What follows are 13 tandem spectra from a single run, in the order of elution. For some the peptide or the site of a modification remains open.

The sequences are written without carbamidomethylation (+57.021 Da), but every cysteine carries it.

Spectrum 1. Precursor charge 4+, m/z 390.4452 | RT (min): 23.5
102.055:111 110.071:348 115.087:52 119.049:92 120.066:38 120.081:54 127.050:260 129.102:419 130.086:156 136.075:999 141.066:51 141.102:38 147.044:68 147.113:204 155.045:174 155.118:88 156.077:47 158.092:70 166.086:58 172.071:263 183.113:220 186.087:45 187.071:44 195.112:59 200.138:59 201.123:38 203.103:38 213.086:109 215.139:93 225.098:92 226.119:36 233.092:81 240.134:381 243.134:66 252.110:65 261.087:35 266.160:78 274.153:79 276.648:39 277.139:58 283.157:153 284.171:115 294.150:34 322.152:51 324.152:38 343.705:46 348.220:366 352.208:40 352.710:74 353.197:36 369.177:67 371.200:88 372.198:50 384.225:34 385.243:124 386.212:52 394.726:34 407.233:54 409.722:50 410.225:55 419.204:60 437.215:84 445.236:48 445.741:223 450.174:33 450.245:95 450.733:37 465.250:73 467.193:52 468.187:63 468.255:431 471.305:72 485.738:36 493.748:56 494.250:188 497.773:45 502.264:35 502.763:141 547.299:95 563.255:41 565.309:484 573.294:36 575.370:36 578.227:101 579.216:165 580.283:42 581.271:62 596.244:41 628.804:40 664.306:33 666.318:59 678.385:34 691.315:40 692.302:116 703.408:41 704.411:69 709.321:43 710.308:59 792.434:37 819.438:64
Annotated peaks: y1 +K 147.113 | y2 +H 284.171 | y3 +S 371.200 | y4 +P 468.255 | y5 +P 565.309 | y5 2+ 283.157 | y7 +NL 792.434 | y8 2+ +H 465.250 | b2 +GN 172.071 | y1-H2O 129.102 | y1-NH3 130.086 | y2-H2O 266.160 | y4-H2O 450.245 | y4-NH3 2+ 226.119 | y5-H2O 547.299 | y5-H2O 2+ 274.153 | y11-H2O 2+ 628.804 | b2-NH3 155.045 | PSH internal 322.152 | PPSH internal 419.204 | immonium E 102.055 | immonium H 110.071
Rank 1: GNIETN[Deamidated]HNLPPSHK 0.90
Molecular formula: C66H103N21O23
Cleavages seen: 8 of 13
Measured neutral mass: 1557.752 Da

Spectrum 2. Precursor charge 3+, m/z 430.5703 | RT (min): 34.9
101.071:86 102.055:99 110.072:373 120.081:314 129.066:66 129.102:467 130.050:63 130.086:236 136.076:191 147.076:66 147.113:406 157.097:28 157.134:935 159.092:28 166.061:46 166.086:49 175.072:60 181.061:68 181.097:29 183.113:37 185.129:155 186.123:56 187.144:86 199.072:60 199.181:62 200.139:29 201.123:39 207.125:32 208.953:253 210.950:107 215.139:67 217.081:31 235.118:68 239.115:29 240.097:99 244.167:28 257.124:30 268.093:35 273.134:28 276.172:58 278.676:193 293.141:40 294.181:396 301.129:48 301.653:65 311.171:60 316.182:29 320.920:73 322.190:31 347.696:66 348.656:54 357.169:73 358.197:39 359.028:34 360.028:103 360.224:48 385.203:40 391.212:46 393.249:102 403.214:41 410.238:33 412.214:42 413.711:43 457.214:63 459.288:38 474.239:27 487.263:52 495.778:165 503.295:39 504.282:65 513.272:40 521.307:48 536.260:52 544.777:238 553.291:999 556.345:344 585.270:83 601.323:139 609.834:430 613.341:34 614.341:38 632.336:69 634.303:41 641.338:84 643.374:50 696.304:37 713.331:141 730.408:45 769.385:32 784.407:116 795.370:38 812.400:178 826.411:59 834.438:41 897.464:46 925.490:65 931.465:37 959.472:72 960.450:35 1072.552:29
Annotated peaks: y1 +K 147.113 | y2 +F 294.181 | y3 +V 393.249 | y4 +Q 521.307 | y8 2+ 495.778 | y9 2+ +D 553.291 | y10 2+ +L 609.834 | b2 +AL 185.129 | b6 641.338 | b7 2+ +Q 385.203 | y1-H2O 129.102 | y1-NH3 130.086 | y2-H2O 276.172 | y4-H2O 503.295 | y4-NH3 504.282 | y5-NH3 632.336 | y8-NH3 2+ 487.263 | y9-NH3 2+ 544.777 | y10-NH3 2+ 601.323 | a2 157.134 | a6 613.341 | QQ internal 257.124 | DRGQ internal 457.214 | immonium Q 101.071 | immonium F 120.081
Rank 1: ALDRGQQQVFK 0.99
Molecular formula: C56H92N18O17
Cleavages seen: 8 of 10
Measured neutral mass: 1288.689 Da

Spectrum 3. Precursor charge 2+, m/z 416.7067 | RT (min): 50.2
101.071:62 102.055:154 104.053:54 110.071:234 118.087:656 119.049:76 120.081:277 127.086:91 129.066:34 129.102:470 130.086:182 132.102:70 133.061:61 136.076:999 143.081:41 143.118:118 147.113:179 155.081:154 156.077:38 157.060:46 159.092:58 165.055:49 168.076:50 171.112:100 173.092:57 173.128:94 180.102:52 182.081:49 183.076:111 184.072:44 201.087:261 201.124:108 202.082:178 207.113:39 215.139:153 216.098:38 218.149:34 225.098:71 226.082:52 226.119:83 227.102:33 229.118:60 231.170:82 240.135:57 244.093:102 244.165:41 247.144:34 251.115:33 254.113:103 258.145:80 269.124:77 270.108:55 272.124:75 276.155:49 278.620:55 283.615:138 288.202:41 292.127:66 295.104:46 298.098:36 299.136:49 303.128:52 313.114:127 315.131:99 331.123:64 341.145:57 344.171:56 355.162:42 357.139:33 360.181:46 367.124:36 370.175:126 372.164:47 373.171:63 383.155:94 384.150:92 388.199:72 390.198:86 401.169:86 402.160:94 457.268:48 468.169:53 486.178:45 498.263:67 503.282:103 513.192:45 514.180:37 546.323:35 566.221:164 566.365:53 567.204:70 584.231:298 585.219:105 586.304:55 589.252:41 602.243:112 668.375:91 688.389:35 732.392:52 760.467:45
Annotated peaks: y1 +V 118.087 | y2 +L 231.170 | b2 +EA 201.087 | b3 +A 272.124 | b4 +E 401.169 | b6 +NS 602.243 | b2-H2O 183.076 | b3-H2O 254.113 | b4-H2O 383.155 | b6-H2O 584.231 | b6-NH3 585.219 | a1 102.055 | a2 173.092 | a4 373.171 | ENS-H2O internal 313.114 | AEN internal 315.131 | ENS internal 331.123 | AENS internal 402.160
Rank 1: EAAENSLV 0.98
Molecular formula: C34H57N9O15
Cleavages seen: 5 of 7
Measured neutral mass: 831.399 Da

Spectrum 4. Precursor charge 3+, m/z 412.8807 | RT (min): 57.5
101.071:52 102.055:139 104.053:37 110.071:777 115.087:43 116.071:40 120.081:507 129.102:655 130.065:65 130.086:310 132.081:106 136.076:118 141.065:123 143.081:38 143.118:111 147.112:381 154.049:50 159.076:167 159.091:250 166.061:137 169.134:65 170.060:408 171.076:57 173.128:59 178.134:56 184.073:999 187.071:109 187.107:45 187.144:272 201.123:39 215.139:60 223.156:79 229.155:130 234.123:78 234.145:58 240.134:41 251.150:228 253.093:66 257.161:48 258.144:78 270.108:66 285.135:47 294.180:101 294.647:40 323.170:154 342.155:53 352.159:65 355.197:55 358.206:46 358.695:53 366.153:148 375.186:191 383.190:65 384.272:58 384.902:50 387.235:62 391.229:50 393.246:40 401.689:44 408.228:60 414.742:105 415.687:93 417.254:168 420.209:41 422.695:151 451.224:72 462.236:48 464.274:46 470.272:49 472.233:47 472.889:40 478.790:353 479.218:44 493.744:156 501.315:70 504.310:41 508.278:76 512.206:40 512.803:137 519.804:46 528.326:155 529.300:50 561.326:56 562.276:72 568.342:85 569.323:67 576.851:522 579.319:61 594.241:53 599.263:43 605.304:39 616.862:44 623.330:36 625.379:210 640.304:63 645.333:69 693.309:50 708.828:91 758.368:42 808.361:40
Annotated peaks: y1 +K 147.112 | y2 +F 294.180 | y3 +V 393.246 | y4 +D 508.278 | y5 +H 645.333 | y5 2+ 323.170 | y7 2+ +GH 420.209 | y8 2+ +F 493.744 | y9 2+ +H 562.276 | y9 3+ 375.186 | b2 +LH 251.150 | b7 2+ 422.695 | b8 2+ +V 472.233 | y1-H2O 129.102 | y1-NH3 130.086 | y6-NH3 2+ 383.190 | a2 223.156 | HFG internal 342.155 | HDV internal 352.159 | immonium H 110.071 | immonium F 120.081
Rank 1: LHFGHHDVFK 0.99
Molecular formula: C59H81N17O13
Cleavages seen: 8 of 9
Measured neutral mass: 1235.620 Da

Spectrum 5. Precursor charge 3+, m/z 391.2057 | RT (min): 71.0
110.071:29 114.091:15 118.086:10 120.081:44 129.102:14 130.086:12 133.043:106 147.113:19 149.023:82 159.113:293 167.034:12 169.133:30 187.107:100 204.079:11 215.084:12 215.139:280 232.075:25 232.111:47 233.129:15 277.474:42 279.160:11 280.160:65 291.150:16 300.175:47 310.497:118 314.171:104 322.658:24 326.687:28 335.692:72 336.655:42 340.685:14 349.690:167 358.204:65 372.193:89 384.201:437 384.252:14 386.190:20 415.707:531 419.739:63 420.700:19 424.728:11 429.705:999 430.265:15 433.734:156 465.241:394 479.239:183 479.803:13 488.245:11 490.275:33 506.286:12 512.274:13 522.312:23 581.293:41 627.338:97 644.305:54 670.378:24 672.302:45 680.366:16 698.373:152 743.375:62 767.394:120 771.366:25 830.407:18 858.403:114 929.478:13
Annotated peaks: y1 +V 118.086 | y2 +P 215.139 | b2 +SV 187.107 | b4 +FR 490.275 | b5 +H 627.338 | b5 2+ 314.171 | b6 +A 698.373 | b6 2+ 349.690 | b7 +C 858.403 | b7 2+ 429.705 | b8 2+ +V 479.239 | b6-H2O 680.366 | b6-H2O 2+ 340.685 | b7-H2O 2+ 420.700 | a2 159.113 | a6 670.378 | a7 830.407 | AC-CO internal 204.079 | AC internal 232.075 | FRHA internal 512.274 | immonium H 110.071 | immonium F 120.081 | immonium C(cam) 133.043
Rank 1: SVFRHACVPV 0.99
Molecular formula: C52H82N16O13S
Cleavages seen: 7 of 9
Measured neutral mass: 1170.595 Da

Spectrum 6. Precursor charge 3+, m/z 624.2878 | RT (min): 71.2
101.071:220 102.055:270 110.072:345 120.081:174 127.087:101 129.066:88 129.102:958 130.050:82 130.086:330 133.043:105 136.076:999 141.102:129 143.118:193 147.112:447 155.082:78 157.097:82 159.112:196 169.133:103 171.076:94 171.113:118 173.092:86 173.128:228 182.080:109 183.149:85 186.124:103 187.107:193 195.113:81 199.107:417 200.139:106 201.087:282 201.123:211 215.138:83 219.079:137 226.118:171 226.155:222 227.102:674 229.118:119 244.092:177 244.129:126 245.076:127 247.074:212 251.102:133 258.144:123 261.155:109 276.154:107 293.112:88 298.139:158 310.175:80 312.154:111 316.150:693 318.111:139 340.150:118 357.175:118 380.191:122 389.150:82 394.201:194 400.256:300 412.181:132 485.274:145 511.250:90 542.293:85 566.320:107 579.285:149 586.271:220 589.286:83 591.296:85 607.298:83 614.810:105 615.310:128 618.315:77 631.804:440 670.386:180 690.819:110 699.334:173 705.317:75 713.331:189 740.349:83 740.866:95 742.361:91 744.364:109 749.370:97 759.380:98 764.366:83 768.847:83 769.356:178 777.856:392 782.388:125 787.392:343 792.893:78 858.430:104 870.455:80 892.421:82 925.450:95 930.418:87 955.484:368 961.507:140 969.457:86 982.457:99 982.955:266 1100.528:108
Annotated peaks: y3 +PEA 316.150 | b2 +KD 244.129 | b4 +QL 485.274 | b5 +G 542.293 | b6 +K 670.386 | b11 2+ 631.804 | b12 2+ +Y 713.331 | b13 2+ +E 777.856 | y2-H2O 201.087 | y3-H2O 298.139 | b2-H2O 226.118 | b2-NH3 227.102 | b13-H2O 2+ 768.847 | DQL internal 357.175 | immonium Q 101.071 | immonium E 102.055 | immonium Y 136.076 | b13-H2O 2+ isotope 769.356
Rank 1: KDQLGKEGYQDYEPEA selected as M+1 0.90
Molecular formula: C81H120N20O31
Cleavages seen: 7 of 15
Measured neutral mass: 1869.842 Da (M+1 peak)

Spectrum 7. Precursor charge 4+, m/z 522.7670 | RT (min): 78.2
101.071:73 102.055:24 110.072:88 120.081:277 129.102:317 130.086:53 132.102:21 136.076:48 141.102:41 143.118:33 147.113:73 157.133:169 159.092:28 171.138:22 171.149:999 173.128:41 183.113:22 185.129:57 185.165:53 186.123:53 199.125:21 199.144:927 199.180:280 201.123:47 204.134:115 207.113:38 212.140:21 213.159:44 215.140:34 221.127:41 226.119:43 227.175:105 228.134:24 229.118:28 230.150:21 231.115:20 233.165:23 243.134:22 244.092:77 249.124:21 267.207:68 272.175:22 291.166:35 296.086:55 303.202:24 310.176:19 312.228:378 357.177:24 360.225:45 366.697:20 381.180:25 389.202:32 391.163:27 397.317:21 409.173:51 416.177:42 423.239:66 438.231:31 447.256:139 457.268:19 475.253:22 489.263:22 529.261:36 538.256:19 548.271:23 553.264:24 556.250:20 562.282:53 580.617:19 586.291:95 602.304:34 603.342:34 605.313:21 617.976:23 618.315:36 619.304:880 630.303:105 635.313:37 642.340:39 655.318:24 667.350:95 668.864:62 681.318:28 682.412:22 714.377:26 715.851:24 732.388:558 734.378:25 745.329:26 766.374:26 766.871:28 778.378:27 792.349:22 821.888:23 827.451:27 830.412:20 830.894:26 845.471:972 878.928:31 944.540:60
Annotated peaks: y1 +K 147.113 | y2 +G 204.134 | y3 +S 291.166 | y4 +F 438.231 | y5 +D 553.264 | y6 +Q 681.318 | y12 2+ 715.851 | y13 2+ +T 766.374 | y14 2+ +Q 830.412 | y15 2+ +P 878.928 | y15 3+ 586.291 | y16 3+ +F 635.313 | b2 +AL 185.129 | y1-H2O 129.102 | y1-NH3 130.086 | y2-H2O 186.123 | y7-NH3 792.349 | y14-NH3 2+ 821.888 | b7-NH3 778.378 | b7-H2O 2+ 389.202 | a2 157.133 | immonium Q 101.071 | immonium E 102.055 | immonium H 110.072 | immonium F 120.081 | y13 2+ isotope 766.871
Rank 1: ALFPQTHKEQVQQDFSGK 0.90
Molecular formula: C93H142N26O29
Cleavages seen: 11 of 17
Measured neutral mass: 2087.039 Da

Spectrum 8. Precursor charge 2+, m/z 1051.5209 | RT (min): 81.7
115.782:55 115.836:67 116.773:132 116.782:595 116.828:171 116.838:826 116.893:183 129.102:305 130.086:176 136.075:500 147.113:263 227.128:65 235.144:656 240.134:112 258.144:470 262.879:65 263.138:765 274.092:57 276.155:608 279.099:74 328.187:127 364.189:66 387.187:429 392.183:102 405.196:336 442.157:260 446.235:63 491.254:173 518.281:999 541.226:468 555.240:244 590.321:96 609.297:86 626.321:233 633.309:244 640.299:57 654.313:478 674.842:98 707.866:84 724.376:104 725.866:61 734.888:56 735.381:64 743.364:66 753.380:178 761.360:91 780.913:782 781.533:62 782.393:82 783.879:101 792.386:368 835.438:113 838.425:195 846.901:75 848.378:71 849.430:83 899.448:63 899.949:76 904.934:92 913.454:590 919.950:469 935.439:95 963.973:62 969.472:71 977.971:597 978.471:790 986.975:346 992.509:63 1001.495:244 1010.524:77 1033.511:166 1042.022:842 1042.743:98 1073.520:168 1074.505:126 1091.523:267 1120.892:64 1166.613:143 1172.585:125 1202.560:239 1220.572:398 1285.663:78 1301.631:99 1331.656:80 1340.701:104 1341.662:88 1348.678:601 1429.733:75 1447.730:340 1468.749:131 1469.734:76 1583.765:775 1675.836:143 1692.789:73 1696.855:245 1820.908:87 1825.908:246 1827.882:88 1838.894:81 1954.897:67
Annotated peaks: y1 +K 147.113 | y2 +E 276.155 | y3 +E 405.196 | y4 +L 518.281 | y5 +D 633.309 | y6 +Q 761.360 | y8 +SS 935.439 | y9 +R 1091.523 | y10 +E 1220.572 | y11 +K 1348.678 | y11 2+ 674.842 | y12 +V 1447.730 | y12 2+ 724.376 | y13 2+ +L 780.913 | y14 +D 1675.836 | y14 2+ 838.425 | y15 +Y 1838.894 | y15 2+ 919.950 | y16 2+ +Y 1001.495 | b2 +VY 263.138 | b4 +YD 541.226 | b5 +L 654.313 | b6 +V 753.380 | b8 +KE 1010.524 | b9 +R 1166.613 | b11 +SS 1340.701 | b12 +Q 1468.749 | b12 2+ 734.888 | b13 +D 1583.765 | b13 2+ 792.386 | b14 +L 1696.855 | b15 +E 1825.908 | b15 2+ 913.454 | b16 2+ +E 977.971 | y1-H2O 129.102 | y1-NH3 130.086 | y2-H2O 258.144 | y3-H2O 387.187 | y6-H2O 743.364 | y9-H2O 1073.520 | y9-NH3 1074.505 | y10-H2O 1202.560 | y11-NH3 1331.656 | y12-H2O 1429.733 | y15-H2O 1820.908 | b6-H2O 735.381 | b8-H2O 992.509 | b12-H2O 2+ 725.866 | b13-NH3 2+ 783.879 | b15-NH3 2+ 904.934 | b16-NH3 2+ 969.472 | a2 235.144 | a5 626.321 | parent-H2O 2+ 1042.022 | YD internal 279.099 | DLV internal 328.187 | YDL internal 392.183 | YYD internal 442.157 | YYDL internal 555.240 | immonium Y 136.075 | b16 2+ isotope 978.471
Rank 1: VYYDLVKERSSQDLEEK selected as M+1 0.90
Molecular formula: C92H145N23O33
Cleavages seen: 15 of 16
Measured neutral mass: 2101.027 Da (M+1 peak)

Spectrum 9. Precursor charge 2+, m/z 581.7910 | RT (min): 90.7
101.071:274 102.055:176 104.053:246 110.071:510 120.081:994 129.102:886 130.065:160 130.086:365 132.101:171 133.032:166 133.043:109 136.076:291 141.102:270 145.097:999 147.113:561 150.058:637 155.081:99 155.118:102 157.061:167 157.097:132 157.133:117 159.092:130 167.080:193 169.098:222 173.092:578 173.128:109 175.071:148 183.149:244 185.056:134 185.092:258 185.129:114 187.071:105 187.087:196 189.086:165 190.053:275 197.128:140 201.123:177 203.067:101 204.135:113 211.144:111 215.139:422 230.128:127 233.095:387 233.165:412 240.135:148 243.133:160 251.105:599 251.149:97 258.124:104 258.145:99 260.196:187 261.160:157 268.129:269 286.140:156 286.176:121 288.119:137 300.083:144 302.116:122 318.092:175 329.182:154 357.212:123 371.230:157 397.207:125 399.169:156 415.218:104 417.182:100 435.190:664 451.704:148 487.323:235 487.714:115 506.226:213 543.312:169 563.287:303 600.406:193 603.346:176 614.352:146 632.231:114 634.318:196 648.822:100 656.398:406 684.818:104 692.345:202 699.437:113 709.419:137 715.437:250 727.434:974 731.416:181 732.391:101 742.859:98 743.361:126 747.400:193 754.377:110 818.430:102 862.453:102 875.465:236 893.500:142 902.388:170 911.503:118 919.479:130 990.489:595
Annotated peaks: y1 +K 147.113 | y2 +L 260.196 | y5 +GAV 487.323 | y6 +L 600.406 | y7 +D 715.437 | y8 +C 875.465 | y9 +D 990.489 | b2 +TA 173.092 | b3 +D 288.119 | y1-H2O 129.102 | y1-NH3 130.086 | b2-H2O 155.081 | a2 145.097 | immonium C(cam) 133.043
Rank 1: TADCDLGAVLK 0.99
Molecular formula: C48H83N13O18S
Cleavages seen: 7 of 10
Measured neutral mass: 1161.567 Da

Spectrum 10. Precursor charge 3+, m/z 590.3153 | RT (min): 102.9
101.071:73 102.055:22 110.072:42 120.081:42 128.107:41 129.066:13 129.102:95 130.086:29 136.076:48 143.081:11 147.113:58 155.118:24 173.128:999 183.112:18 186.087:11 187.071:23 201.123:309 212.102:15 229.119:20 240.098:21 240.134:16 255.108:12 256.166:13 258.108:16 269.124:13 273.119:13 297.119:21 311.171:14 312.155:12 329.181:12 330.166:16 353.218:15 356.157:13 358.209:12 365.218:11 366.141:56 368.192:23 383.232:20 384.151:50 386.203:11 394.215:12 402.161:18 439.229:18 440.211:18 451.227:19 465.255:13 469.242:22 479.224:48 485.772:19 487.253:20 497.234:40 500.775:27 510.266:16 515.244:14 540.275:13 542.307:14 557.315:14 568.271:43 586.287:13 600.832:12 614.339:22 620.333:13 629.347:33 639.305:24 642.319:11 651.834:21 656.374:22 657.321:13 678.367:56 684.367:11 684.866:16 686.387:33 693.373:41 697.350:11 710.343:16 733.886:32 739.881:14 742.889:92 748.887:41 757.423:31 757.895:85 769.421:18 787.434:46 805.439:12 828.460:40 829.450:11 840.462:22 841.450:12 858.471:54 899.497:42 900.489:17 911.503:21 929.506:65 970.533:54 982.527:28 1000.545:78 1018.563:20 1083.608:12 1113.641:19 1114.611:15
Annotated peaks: no assignments
Rank 1: unknown
Measured neutral mass: 1767.924 Da

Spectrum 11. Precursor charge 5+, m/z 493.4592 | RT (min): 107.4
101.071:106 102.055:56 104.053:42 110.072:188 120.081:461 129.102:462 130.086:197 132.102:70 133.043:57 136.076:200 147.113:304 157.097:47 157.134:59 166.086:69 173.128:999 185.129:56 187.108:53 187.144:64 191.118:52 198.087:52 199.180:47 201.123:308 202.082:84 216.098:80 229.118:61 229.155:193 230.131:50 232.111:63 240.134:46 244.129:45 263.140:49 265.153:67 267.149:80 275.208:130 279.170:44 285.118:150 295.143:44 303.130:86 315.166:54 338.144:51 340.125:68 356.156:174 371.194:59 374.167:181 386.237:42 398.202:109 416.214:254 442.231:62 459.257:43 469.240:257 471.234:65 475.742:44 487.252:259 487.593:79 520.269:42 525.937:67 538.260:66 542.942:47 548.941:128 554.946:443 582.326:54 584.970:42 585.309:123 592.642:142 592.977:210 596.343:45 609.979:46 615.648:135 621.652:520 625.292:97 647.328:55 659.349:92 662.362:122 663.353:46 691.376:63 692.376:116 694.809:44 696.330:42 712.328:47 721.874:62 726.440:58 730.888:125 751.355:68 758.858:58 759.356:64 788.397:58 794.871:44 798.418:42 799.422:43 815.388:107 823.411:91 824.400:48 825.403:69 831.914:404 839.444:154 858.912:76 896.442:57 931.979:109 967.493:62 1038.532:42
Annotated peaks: y1 +K 147.113 | y2 +K 275.208 | y5 +CKE 692.376 | y6 +F 839.444 | y8 +AQ 1038.532 | y11 2+ +TAL 662.362 | y12 2+ +H 730.888 | y12 3+ 487.593 | y13 2+ +D 788.397 | y13 3+ 525.937 | y14 2+ +S 831.914 | y14 3+ 554.946 | y15 3+ +I 592.642 | y16 2+ +S 931.979 | y16 3+ 621.652 | y17 3+ +I 659.349 | b2 +IS 201.123 | b3 +N 315.166 | b4 +T 416.214 | b5 +A 487.252 | y1-H2O 129.102 | y1-NH3 130.086 | y3-H2O 386.237 | y7-NH3 2+ 475.742 | y14-NH3 2+ 823.411 | b4-H2O 398.202 | b5-H2O 469.240 | b6-H2O 582.326 | b13-H2O 2+ 647.328 | a2 173.128 | a5 459.257 | AI-CO internal 157.134 | AI internal 185.129 | NT-H2O internal 198.087 | SN internal 202.082 | NT internal 216.098 | SNT-H2O internal 285.118 | SNT internal 303.130 | SDH internal 340.125 | SNTA internal 374.167 | immonium Q 101.071 | immonium E 102.055 | immonium H 110.072 | immonium F 120.081 | immonium C(cam) 133.043 | y15 3+ isotope 592.977
Rank 1: ISNTAISISDHTALAQFCKEKK selected as M+1 0.99
Molecular formula: C106H176N30O35S
Cleavages seen: 15 of 21
Measured neutral mass: 2462.260 Da (M+1 peak)

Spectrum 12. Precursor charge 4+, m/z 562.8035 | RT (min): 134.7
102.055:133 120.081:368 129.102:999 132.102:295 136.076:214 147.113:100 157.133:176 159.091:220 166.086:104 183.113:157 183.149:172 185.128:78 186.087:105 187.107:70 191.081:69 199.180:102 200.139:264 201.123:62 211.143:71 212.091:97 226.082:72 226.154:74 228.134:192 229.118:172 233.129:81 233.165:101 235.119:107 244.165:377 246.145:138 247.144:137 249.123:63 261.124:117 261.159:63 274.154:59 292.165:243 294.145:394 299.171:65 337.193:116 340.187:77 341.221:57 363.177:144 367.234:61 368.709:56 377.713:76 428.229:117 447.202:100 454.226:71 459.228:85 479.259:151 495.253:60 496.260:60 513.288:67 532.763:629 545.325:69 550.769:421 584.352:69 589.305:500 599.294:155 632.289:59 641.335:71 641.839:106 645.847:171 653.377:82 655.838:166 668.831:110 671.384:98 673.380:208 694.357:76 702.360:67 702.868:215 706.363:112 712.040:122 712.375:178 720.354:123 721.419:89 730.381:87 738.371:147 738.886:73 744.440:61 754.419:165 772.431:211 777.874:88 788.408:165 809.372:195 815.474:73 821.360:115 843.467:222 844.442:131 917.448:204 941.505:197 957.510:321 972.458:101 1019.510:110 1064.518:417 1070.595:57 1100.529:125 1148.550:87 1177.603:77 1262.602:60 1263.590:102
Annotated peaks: y1 +K 147.113 | y2 +P 244.165 | y5 +CRI 673.380 | y5 2+ 337.193 | y6 +D 788.408 | y7 +E 917.448 | y7 2+ 459.228 | y8 +F 1064.518 | y8 2+ 532.763 | y9 +I 1177.603 | y9 2+ 589.305 | y10 2+ +L 645.847 | y11 2+ +N 702.868 | y19 3+ 712.040 | b6 584.352 | b7 +S 671.384 | b8 +T 772.431 | b9 +A 843.467 | b10 +N 957.510 | b10 2+ 479.259 | b11 +L 1070.595 | y1-H2O 129.102 | y2-H2O 226.154 | y11-NH3 2+ 694.357 | b7-H2O 653.377 | b8-H2O 754.419 | b8-H2O 2+ 377.713 | a8 744.440 | a9 815.474 | ANL internal 299.171 | immonium E 102.055 | immonium F 120.081 | y19 3+ isotope 712.375
Rank 1: LGIRGSSTANLIFEDCRIPK selected as M+1 0.99
Molecular formula: C97H163N29O30S
Cleavages seen: 13 of 19
Measured neutral mass: 2247.185 Da (M+1 peak)

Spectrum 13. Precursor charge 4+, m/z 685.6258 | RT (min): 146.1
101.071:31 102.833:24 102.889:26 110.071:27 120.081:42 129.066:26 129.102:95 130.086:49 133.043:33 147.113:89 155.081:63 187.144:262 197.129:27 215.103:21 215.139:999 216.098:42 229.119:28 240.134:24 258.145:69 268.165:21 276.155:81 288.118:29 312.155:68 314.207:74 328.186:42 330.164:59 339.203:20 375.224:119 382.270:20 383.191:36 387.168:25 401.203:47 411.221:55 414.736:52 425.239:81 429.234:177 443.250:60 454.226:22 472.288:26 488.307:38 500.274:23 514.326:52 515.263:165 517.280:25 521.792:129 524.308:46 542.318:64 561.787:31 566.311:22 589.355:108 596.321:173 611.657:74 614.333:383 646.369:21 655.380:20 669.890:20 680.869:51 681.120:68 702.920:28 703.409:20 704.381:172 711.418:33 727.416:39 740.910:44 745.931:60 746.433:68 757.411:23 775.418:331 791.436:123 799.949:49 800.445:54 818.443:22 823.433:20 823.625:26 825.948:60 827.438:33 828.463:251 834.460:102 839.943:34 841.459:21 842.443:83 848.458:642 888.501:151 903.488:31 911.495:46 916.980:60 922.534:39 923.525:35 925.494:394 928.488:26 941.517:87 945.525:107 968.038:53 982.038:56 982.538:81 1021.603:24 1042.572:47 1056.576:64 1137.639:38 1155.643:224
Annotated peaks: y1 +K 147.113 | y2 +E 276.155 | y3 +V 375.224 | y4 +I 488.307 | y5 +T 589.355 | y6 +D 704.381 | y7 +A 775.418 | y8 +L 888.501 | y9 +G 945.525 | y10 +P 1042.572 | y10 2+ 521.792 | b2 +TN 216.098 | b12 2+ 711.418 | b13 2+ +C 791.436 | b14 2+ +N 848.458 | b16 2+ +PG 925.494 | b17 2+ +L 982.038 | y1-H2O 129.102 | y1-NH3 130.086 | y2-H2O 258.145 | y7-H2O 757.411 | b11-NH3 2+ 646.369 | b14-NH3 2+ 839.943 | b16-NH3 2+ 916.980 | parent-NH3 4+ 680.869 | PGL internal 268.165 | ADT internal 288.118 | DTI-H2O internal 312.155 | TIV internal 314.207 | DTI internal 330.164 | PGLA internal 339.203 | LADT internal 401.203 | DTIV internal 429.234 | TIVE internal 443.250 | PGLAD internal 454.226 | immonium C(cam) 133.043 | parent-NH3 4+ isotope 681.120 | b17 2+ isotope 982.538
Rank 1: TNGITPRRWLLLCNPGLADTIVEK selected as M+2 0.99
Molecular formula: C121H201N35O35S
Cleavages seen: 13 of 23
Measured neutral mass: 2738.474 Da (M+2 peak)

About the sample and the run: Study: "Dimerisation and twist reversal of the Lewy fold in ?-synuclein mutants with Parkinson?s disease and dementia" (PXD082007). The biological source of the sample is Homo sapiens. Recorded for this sample: material: brain; extract: sarkosyl-insoluble fraction; method: label-free LC-MS/MS, Q Exactive Plus. Digestion was done with trypsin. The fragments were produced by HCD.